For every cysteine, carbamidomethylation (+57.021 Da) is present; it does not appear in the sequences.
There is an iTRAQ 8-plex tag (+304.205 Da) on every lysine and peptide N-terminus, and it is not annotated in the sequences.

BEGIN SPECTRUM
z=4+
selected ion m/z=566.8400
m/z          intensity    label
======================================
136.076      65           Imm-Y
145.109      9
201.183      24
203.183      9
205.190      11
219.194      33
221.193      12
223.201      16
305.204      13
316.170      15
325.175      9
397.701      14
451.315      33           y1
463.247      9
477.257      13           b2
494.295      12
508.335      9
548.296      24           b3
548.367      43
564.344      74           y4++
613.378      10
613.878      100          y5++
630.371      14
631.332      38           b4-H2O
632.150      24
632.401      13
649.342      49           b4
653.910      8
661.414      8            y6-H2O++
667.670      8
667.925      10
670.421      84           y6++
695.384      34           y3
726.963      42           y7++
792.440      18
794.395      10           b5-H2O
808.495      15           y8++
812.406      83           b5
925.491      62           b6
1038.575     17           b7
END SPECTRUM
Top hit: GDATYLIVKEDK
Confidence: 99%
PTMs: only the fixed ones
Molecular formula: C81[13C]21H170N23[15N]3O30
Monoisotopic mass: 2263.3192 Da
Precursor mass error: +5.2 ppm
Share of listed intensity explained: 69%
Measured neutral mass: 2263.331 Da
Order not shown by the fragments: G1-D2, E10-D11

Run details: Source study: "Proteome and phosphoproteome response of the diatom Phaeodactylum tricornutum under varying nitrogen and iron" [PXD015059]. The sample is from Phaeodactylum tricornutum. Experimental condition: material: cells; fraction: fraction 3. Instrument for these spectra: LTQ Orbitrap Velos.